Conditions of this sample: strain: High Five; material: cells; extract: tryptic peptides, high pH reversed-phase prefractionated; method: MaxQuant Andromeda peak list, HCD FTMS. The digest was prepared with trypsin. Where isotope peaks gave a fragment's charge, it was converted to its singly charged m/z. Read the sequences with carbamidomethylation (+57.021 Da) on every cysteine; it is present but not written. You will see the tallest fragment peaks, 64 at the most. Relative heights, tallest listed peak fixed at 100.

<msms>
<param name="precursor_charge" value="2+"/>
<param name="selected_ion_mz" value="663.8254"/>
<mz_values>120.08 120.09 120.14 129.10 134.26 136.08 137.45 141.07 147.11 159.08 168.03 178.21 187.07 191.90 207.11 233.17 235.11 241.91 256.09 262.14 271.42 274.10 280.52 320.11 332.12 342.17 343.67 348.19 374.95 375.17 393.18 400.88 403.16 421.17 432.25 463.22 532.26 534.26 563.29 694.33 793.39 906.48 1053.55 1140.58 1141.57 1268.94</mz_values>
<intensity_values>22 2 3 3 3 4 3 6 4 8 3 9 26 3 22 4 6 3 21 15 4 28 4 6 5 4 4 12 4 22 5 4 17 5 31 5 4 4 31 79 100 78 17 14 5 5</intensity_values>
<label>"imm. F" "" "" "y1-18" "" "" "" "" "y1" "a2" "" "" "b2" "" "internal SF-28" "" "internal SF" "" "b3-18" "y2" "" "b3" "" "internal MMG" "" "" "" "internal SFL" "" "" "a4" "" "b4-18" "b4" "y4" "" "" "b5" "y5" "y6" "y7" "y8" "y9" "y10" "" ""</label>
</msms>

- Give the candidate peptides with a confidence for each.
  ADSFLVMMGLDK
Chance of being right: 99%

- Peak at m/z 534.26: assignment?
  m/z 534.26 is labelled b5, which refers to the first 5 residues (ADSFL), charge 1+.